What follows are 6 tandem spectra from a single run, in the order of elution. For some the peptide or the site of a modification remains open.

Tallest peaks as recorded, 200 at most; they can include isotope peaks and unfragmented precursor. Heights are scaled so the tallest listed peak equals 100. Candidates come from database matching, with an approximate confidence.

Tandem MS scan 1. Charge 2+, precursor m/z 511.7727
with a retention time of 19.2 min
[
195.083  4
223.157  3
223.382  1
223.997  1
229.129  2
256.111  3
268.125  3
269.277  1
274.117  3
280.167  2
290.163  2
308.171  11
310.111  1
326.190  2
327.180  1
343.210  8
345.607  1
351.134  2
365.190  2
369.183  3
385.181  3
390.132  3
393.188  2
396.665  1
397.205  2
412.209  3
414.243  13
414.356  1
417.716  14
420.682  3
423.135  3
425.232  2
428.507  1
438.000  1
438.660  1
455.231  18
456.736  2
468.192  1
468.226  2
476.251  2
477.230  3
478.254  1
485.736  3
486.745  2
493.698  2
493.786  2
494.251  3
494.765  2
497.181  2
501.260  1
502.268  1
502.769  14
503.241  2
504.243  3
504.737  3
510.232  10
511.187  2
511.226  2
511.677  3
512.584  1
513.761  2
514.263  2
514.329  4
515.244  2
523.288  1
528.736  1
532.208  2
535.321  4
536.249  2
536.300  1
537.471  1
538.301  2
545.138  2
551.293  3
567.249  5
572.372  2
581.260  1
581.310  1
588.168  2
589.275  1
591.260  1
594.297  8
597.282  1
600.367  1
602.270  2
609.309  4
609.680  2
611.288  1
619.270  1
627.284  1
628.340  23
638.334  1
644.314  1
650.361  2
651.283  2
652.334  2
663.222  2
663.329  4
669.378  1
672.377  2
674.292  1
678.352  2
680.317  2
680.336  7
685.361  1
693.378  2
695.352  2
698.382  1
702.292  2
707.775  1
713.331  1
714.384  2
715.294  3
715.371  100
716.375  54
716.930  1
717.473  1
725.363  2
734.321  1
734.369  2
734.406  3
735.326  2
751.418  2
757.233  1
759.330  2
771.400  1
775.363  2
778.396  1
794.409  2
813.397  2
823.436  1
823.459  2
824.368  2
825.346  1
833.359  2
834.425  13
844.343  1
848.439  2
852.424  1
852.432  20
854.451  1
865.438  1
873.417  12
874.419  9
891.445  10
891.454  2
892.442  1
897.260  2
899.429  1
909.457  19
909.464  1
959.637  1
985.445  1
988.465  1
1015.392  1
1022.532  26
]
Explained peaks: y3 = 343.210; y4 = 414.243; y6 = 628.340; y7 = 715.371; y8 = 852.432; y9 = 909.457; y9 2+ = 455.231; b3 = 308.171; b6 = 609.309; b7 = 680.336; b9 = 848.439; y2-NH3 = 229.129; y8-H2O = 834.425; y8-H2O 2+ = 417.716; y9-H2O = 891.445; b3-H2O = 290.163; prec-H2O 2+ = 502.769; prec = 1022.532; y7 iso1 = 716.375; y9-H2O iso1 = 892.442
Peptide matches:
1. LGHSDVAPAR | 99%

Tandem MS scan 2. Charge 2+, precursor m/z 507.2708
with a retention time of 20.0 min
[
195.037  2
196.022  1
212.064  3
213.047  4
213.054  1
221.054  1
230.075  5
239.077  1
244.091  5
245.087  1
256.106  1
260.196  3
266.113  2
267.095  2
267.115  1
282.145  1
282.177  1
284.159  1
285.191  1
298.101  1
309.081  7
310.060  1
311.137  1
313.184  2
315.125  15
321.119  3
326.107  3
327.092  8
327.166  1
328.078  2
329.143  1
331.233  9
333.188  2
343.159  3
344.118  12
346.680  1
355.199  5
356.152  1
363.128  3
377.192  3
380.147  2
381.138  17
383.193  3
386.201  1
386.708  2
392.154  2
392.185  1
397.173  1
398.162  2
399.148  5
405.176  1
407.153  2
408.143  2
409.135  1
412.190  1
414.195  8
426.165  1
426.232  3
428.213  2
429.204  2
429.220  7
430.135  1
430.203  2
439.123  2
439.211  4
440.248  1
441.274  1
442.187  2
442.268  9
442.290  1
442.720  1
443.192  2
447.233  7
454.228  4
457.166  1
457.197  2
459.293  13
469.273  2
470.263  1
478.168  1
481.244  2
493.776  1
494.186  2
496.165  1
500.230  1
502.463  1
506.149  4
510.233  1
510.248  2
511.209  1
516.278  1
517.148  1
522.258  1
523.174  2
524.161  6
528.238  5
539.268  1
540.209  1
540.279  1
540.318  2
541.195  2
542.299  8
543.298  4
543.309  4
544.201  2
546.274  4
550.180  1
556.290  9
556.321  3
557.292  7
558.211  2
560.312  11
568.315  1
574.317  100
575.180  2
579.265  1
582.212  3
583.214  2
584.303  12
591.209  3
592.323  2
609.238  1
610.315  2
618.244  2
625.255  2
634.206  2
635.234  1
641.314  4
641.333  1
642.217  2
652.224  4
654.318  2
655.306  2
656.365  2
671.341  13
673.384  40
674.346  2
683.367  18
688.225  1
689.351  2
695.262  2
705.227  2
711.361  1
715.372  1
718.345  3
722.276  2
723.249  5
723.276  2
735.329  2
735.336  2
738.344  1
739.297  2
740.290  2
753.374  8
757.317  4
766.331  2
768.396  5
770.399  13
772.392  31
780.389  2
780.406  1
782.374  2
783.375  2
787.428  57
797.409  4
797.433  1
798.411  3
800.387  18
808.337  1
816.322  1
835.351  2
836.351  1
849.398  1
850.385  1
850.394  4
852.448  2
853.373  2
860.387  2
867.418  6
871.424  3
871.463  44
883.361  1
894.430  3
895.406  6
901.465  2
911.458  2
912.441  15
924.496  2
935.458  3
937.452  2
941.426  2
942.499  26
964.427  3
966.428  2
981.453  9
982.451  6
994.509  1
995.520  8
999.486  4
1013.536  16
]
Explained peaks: y3 = 333.188; y4 = 447.233; y5 = 560.312; y6 = 671.341; y7 = 772.392; y8 = 871.463; y9 = 942.499; b5 = 454.228; y4-H2O = 429.220; y4-NH3 = 430.203; y5-H2O = 542.299; y6-NH3 = 654.318; y6-H2O 2+ = 327.166; y9-H2O = 924.496; a5 = 426.232; prec = 1013.536; internal AVTE(-h2o) = 383.193; internal INTG = 386.201; y5-H2O iso1 = 543.298
Peptide matches:
1. AAVTE(-h2o)INTGR | 50%
2. AAVT(-h2o)EINTGR | 35%
The site of the modification is ambiguous.

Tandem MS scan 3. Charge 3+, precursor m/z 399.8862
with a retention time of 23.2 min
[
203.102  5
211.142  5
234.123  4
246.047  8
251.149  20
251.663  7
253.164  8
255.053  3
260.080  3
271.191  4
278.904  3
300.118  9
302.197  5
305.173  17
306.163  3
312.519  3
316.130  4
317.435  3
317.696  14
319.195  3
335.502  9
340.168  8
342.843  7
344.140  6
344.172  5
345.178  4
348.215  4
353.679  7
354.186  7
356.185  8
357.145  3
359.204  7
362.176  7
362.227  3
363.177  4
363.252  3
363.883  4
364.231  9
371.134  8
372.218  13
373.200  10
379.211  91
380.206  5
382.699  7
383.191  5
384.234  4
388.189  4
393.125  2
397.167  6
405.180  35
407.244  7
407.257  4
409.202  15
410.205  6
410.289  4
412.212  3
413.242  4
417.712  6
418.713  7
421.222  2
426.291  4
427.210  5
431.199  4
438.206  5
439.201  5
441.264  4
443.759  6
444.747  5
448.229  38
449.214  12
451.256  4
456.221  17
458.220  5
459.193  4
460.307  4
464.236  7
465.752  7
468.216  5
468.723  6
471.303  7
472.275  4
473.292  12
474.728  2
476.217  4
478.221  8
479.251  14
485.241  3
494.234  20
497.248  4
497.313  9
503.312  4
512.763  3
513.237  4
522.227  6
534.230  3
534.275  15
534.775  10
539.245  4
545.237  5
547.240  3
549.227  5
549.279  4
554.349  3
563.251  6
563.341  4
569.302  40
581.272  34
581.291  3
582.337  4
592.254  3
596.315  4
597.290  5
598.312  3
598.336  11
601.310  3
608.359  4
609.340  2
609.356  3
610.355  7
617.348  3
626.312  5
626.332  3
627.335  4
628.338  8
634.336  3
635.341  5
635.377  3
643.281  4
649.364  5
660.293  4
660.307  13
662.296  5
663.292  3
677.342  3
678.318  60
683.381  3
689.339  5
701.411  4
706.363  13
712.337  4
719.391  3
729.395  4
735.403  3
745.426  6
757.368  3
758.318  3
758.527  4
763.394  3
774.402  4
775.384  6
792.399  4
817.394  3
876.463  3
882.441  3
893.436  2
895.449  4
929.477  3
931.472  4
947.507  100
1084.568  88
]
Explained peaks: y3 = 379.211; y4 = 494.234; y5 = 581.272; y6 = 678.318; y7 2+ = 417.712; y8 = 947.507; y9 = 1084.568; b2 = 251.149; b3 = 364.231; b8 = 876.463; y3-NH3 = 362.176; y5-H2O = 563.251; y6-H2O = 660.307; y7-NH3 = 817.394; y7-NH3 2+ = 409.202; y8-H2O = 929.477; y8-NH3 2+ = 465.752; y9-NH3 2+ = 534.275; b4-NH3 = 503.312; b4-H2O 2+ = 251.663; internal PSN(deam) = 300.118; internal RPSN(deam) = 456.221; y9-NH3 2+ iso1 = 534.775
Peptide matches:
1. LHLRPSN(deam)GFR | 99%

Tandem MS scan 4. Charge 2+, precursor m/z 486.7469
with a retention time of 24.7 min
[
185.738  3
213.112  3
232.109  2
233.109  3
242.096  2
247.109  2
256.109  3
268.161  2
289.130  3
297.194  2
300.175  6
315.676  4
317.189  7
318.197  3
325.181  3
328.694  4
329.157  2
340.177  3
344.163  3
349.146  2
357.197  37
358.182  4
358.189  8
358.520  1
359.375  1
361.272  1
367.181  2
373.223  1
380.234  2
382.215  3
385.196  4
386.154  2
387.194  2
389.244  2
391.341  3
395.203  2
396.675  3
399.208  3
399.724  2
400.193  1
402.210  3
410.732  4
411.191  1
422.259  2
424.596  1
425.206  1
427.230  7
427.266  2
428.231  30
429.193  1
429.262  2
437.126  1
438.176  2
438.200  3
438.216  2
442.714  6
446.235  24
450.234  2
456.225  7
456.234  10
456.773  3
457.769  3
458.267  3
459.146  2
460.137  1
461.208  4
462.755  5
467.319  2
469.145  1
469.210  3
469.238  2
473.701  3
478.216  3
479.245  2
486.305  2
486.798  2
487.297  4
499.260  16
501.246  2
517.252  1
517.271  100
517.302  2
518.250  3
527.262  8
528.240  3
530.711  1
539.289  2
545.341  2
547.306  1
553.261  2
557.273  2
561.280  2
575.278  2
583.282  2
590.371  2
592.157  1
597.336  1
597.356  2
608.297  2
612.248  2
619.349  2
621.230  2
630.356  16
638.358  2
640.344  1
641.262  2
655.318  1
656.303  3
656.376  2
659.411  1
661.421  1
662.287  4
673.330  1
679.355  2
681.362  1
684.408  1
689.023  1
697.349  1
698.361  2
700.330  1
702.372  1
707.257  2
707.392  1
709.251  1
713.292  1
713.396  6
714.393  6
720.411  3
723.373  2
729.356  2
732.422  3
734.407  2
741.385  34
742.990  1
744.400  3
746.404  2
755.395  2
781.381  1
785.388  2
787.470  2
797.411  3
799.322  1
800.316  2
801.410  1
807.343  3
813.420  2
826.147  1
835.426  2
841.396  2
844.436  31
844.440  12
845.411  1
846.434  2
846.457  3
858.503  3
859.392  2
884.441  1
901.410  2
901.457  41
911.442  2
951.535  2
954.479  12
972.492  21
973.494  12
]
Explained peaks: y3 = 317.189; y4 = 446.235; y5 = 517.271; y6 = 630.356; y6 2+ = 315.676; y7 = 713.396; y7 2+ = 357.197; y8 = 844.436; y9 = 901.457; b5 = 456.225; b6 = 527.262; b7 = 656.303; y4-H2O = 428.231; y5-H2O = 499.260; y9-NH3 = 884.441; y9-NH3 2+ = 442.714; b3-H2O = 242.096; b5-H2O = 438.216; a3 = 232.109; prec = 972.492; prec iso1 = 973.494
Peptide matches:
1. AGMT(-h2o)LAEAAR | 90%

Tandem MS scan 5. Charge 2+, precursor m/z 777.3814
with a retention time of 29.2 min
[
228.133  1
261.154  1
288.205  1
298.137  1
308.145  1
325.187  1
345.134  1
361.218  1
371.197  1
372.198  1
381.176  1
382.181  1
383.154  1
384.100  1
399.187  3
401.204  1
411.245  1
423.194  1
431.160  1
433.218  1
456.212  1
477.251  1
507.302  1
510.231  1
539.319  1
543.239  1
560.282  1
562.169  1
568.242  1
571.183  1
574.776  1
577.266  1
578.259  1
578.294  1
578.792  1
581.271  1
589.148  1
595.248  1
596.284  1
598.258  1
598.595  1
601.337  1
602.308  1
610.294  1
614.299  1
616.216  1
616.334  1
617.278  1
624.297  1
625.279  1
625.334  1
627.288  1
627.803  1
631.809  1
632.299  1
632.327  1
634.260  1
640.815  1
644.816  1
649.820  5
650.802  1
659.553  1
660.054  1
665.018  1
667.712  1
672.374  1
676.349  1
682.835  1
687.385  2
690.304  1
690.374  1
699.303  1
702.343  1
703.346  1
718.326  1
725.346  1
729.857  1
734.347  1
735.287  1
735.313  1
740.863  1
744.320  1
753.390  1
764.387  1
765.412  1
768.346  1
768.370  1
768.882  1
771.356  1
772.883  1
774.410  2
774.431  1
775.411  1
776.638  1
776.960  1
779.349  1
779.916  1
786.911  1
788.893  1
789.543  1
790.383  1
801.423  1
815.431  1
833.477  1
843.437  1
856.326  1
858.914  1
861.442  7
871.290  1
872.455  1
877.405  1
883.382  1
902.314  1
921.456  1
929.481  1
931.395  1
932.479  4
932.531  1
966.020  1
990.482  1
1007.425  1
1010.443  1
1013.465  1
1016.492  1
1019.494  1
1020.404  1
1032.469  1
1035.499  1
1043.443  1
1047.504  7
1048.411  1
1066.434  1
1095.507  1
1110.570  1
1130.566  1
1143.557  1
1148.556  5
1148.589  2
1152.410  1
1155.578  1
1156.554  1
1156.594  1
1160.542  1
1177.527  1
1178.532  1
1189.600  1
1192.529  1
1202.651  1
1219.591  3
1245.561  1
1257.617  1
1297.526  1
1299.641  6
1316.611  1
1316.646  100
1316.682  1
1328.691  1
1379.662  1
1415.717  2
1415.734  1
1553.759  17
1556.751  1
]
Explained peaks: y2 = 288.205; y6 = 601.337; y7 = 672.374; y8 = 801.423; y9 = 872.455; y10 = 929.481; y12 = 1155.578; y12 2+ = 578.294; b3 = 298.137; b4 = 399.187; b6 = 625.279; b11 = 1010.443; b15 = 1379.662; b4-H2O = 381.176; b13-NH3 = 1192.529; prec-H2O 2+ = 768.370; prec-NH3 2+ = 768.882; prec = 1553.759
Peptide matches:
1. PEATPEGAEAGQAGIR | 60%

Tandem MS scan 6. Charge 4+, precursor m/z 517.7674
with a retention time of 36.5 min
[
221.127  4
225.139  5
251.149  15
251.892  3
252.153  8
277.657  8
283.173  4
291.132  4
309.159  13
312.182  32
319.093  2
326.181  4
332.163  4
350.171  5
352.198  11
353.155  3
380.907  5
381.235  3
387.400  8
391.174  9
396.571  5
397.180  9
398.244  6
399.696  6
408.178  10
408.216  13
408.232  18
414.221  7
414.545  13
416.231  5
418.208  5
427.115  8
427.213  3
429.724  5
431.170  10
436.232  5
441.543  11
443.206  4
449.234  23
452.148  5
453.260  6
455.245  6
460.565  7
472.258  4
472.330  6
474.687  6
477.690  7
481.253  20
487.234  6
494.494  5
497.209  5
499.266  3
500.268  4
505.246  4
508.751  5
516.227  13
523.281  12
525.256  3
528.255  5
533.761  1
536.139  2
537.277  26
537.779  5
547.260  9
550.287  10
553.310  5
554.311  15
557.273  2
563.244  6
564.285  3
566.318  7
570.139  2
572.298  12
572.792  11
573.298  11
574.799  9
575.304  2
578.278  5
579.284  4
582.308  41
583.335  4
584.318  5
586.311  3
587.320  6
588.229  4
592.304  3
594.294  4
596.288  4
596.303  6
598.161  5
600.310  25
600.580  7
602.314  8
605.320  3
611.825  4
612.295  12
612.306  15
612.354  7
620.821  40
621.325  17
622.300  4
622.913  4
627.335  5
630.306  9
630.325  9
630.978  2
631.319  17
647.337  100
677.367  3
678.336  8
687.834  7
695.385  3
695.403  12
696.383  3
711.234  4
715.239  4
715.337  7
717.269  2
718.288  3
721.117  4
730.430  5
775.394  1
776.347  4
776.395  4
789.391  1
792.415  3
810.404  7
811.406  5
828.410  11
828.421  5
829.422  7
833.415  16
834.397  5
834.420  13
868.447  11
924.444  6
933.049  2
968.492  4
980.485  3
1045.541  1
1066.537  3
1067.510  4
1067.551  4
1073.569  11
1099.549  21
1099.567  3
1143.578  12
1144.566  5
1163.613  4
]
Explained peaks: y2 = 312.182; y3 = 449.234; y4 = 550.287; y5 = 647.337; y6 = 833.415; y10 = 1143.578; y10 2+ = 572.298; y11 2+ = 620.821; y11 3+ = 414.221; y12 2+ = 678.336; b2 = 251.149; b3 = 352.198; b4 = 499.266; b5 = 600.310; b7 = 828.421; b15 2+ = 810.404; y5-NH3 = 630.306; y9-NH3 2+ = 528.255; y11-H2O 2+ = 611.825; y11-NH3 2+ = 612.306; y14-H2O 2+ = 776.395; b4-H2O = 481.253; b5-H2O = 582.308; b6-H2O = 695.385; internal TFT-H2O = 332.163; internal TFT = 350.171; y11 2+ iso1 = 621.325; y6 iso1 = 834.420
Peptide matches:
1. IHTFTIDPAT(-h2o)GVWPTHHR | 85%

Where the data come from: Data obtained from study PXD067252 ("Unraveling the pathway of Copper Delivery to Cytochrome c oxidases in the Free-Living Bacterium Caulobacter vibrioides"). Species: Caulobacter vibrioides NA1000. The sample: strain: NA1000; material: whole cells. enzyme=trypsin. Mass spectrometer used: timsTOF Pro.